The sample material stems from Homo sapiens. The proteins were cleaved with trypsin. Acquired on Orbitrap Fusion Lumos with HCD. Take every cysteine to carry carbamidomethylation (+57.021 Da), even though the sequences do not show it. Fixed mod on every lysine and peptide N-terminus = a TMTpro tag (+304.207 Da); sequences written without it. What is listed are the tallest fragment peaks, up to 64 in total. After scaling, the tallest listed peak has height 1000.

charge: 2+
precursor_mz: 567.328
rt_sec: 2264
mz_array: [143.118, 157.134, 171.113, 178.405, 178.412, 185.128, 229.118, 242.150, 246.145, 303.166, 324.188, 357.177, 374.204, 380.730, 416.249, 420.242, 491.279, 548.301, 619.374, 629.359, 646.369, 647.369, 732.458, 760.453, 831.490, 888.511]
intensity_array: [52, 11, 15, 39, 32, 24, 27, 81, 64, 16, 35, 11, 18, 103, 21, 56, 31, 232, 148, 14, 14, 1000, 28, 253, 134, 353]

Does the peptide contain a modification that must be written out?
Negative.

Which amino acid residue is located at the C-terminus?
It is asparagine (N).

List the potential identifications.
1. DAGVIAGLN - 99%

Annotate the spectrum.
| m/z | ion |
|---|---|
| 143.118 | internal GL-CO |
| 157.134 | internal IA-CO |
| 171.113 | internal GL |
| 185.128 | internal IA |
| 229.118 | y2-NH3 |
| 242.150 | internal IAG |
| 246.145 | y2 |
| 303.166 | y3 |
| 357.177 | y4-NH3 |
| 374.204 | y4 |
| 420.242 | b1 |
| 491.279 | b2 |
| 548.301 | b3 |
| 619.374 | a4 |
| 629.359 | b4-H2O |
| 647.369 | b4 |
| 732.458 | a5 |
| 760.453 | b5 |
| 831.490 | b6 |
| 888.511 | b7 |